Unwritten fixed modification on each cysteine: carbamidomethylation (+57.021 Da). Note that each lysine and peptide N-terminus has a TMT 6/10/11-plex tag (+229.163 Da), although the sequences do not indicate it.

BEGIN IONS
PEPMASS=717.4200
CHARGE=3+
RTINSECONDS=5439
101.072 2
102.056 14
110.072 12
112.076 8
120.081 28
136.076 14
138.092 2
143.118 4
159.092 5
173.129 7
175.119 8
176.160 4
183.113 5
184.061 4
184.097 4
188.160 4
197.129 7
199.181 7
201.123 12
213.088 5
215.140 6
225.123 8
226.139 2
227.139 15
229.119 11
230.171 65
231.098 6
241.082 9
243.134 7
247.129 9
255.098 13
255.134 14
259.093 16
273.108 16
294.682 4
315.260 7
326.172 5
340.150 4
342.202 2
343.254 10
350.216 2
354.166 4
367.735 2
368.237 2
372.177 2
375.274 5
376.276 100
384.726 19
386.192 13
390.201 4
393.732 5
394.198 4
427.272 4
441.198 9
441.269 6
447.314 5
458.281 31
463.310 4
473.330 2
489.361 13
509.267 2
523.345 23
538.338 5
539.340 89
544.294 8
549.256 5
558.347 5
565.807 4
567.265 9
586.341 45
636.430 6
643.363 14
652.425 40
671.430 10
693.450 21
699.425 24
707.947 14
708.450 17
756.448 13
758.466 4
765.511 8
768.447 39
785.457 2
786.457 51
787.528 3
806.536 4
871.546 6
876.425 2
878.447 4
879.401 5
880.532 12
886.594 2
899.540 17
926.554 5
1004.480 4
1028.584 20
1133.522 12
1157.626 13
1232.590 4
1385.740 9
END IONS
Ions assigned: 101.072 imm Q, 102.056 imm E, 136.076 imm Y, 173.129 internal IS-28, 183.113 internal IS-18, 201.123 internal IS, 215.140 internal IE-28, 225.123 internal IE-18, 229.119 internal LD, 230.171 cleaved tag, 231.098 internal EE-28, 241.082 internal EE-18, 243.134 internal IE, 259.093 internal EE, 315.260 a1, 342.202 internal LDI, 343.254 b1, 354.166 internal IEE-18, 372.177 internal IEE, 376.276 y1, 458.281 b2, 539.340 y2, 558.347 a3, 586.341 b3, 652.425 y3, 671.430 a4, 699.425 b4, 758.466 a5, 765.511 y4, 768.447 b5-18, 786.457 b5, 871.546 a6, 880.532 y5, 899.540 b6, 1028.584 b7, 1157.626 b8, 1385.740 b10
Candidate: IDQISIEELDIIYK, 99%
Precursor error: +4.4 ppm; Bonds covered: 13 of 13; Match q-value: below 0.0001; Source protein: Developmentally-regulated GTP-binding protein 1 (Drg1, P32233); Species: Mus musculus

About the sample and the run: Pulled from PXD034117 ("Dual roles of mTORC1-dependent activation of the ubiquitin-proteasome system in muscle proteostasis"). Organism(s): Mus musculus. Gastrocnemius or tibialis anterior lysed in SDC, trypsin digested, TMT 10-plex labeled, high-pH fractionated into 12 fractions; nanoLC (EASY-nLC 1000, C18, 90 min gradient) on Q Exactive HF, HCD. Experimental condition: material: skeletal muscle. The protease used was trypsin. The instrument was Q Exactive HF.